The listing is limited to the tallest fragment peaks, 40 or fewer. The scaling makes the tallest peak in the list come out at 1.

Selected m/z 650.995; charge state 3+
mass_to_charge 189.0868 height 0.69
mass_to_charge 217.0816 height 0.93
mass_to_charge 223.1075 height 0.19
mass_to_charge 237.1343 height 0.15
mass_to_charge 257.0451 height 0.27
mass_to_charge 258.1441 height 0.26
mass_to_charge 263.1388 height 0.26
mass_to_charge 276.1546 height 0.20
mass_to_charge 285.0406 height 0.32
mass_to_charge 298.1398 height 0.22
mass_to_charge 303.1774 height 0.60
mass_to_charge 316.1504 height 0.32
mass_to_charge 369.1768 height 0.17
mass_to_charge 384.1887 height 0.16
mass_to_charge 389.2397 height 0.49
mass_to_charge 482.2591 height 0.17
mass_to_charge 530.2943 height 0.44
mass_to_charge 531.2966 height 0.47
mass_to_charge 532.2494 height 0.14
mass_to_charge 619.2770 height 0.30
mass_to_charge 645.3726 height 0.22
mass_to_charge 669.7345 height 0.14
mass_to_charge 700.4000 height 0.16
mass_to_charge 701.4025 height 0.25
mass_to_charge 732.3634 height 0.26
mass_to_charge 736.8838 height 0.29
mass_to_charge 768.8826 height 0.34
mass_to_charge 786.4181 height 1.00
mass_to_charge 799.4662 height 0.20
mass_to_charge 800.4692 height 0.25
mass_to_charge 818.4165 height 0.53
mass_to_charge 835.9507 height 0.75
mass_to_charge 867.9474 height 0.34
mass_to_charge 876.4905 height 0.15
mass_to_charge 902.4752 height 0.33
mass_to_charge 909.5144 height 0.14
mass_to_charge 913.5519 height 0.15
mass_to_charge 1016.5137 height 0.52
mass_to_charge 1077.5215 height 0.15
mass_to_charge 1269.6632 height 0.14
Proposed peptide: SEVVGRPLAYM[Oxidation]LSNDGAR
Confidence: highly likely, 90%
Other possibilities: none close
Molecular formula: C82H135N25O28S
Calculated monoisotopic mass: 1949.9629 Da
Matched intensity: 52%
Backbone bonds with an ion: 8 of 17
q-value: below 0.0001
Precursor neutral mass: 1949.963 Da
Order taken from the database: S1-E2, G5-A9, Y10-M11, N14-D15, G16-R18
Identified fragments: 786.4181 y15-CH4SO++; 217.0816 b2; 835.9507 y16-CH4SO++; 189.0868 a2; 303.1774 y3; 818.4165 y15++; 768.8826 y14++; 867.9474 y16++; 316.1504 b3; 619.2770 y6; 736.8838 y14-CH4SO++; 732.3634 y7; 298.1398 b3-H2O; 909.5144 b9; 532.2494 y5

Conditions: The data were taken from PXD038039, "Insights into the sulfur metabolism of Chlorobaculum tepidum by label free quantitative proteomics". Derived from Chlorobaculum tepidum TLS. Experimental condition: material: whole cell lysate; time: 40 hours post incubation. Peptides were produced with trypsin as the protease. Ions fragmented via HCD.